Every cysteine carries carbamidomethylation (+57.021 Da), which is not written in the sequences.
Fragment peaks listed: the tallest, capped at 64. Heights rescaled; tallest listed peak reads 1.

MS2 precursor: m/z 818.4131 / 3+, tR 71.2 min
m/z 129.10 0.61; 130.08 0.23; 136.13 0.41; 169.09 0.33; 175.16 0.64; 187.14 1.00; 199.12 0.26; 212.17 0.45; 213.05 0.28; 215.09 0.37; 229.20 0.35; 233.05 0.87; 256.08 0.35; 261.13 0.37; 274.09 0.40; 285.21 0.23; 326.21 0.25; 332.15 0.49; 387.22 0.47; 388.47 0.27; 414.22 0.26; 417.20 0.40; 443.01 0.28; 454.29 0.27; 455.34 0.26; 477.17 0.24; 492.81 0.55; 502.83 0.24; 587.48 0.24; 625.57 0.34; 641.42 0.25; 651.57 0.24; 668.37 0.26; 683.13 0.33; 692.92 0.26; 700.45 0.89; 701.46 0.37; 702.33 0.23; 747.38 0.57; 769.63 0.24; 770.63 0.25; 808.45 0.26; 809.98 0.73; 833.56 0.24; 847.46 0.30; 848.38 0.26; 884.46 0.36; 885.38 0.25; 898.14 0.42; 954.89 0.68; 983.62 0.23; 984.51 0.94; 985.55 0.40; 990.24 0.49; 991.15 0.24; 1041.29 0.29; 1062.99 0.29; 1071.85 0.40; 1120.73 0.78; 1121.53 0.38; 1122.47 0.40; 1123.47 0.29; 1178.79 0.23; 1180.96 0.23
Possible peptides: {"ITPYALEWDDKHHFPTDVLR": "confident, 99%"}
Mods: none
Molecular formula: C114H165N29O32
Calculated monoisotopic mass: 2452.2175 Da
Error: -0.0 ppm
Intensity explained: 46%
Bond coverage: 15 of 19
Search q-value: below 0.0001
Protein's organism: Mycolicibacterium smegmatis
Neutral mass: 2452.217 Da
Annotation: y1 (175.16), y3 (387.22), y6 (700.45), y7 (847.46), y8 (984.51), y8²⁺ (492.81), y9 (1121.53), y10²⁺ (625.57), y10³⁺ (417.20), y11²⁺ (683.13), y13²⁺ (833.56), y14²⁺ (898.14), y15²⁺ (954.89), y16²⁺ (990.24), y17²⁺ (1071.85), y18³⁺ (747.38), b2 (215.09), b16³⁺ (651.57), b6-H2O (641.42), a2 (187.14), y17-NH3²⁺ or y17-H2O²⁺ (1062.99), immonium Y (136.13), y6+i (701.46), y8+i (985.55)

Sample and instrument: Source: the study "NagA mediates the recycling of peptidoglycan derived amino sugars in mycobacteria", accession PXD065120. This sample is of Mycolicibacterium smegmatis origin. Experimental condition: material: whole cells; medium: Middlebrook 7H9; time: mid-exponential phase (OD600 0.8); genotype: nagA deletion mutant. Protease: trypsin. Instrument | Orbitrap Fusion. Fragment tolerance: 0.5 m/z.